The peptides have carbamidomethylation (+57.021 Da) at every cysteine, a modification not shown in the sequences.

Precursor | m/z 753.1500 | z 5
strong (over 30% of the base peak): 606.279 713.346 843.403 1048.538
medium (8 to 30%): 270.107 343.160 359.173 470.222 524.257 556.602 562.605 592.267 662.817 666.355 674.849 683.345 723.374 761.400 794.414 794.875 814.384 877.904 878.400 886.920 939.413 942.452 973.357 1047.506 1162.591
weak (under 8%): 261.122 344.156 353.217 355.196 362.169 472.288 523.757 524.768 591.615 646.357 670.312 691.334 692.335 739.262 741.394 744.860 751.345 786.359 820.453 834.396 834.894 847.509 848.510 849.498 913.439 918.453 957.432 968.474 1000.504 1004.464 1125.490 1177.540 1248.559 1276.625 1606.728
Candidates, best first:
1. NMITQYWPDRETAPGDISPYTIPEEDRHCIR as its M+1 isotope (75%)
2. NMITQ[Deamidated]YWPDRETAPGDISPYTIPEEDRHCIR (10%)
A deamidated peptide is hard to tell from a heavier isotope of the unmodified one.
Observed mass: 3760.714 Da (M+1 peak)
Peak annotations for the leading candidate:
mz,ion
261.12,int. PY
270.11,int. PGD
344.16,int. PYT-H2O
359.17,b3
362.17,int. PYT
470.22,int. PGDIS
562.61,y13^3
591.62,y14^3
606.28,y9^2
662.82,y10^2
670.31,int. PDRETA
713.35,y11^2
741.39,y5
751.35,b6
786.36,y12-NH3^2
794.88,y12^2
834.40,y13-H2O^2
834.89,y13-NH3^2
843.40,y13^2
878.40,y14-NH3^2
886.92,y14^2
1606.73,b13

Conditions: Sample source (organism): Homo sapiens. Conditions of this sample: material: glioblastoma cell line cells. Acquired with HCD fragmentation.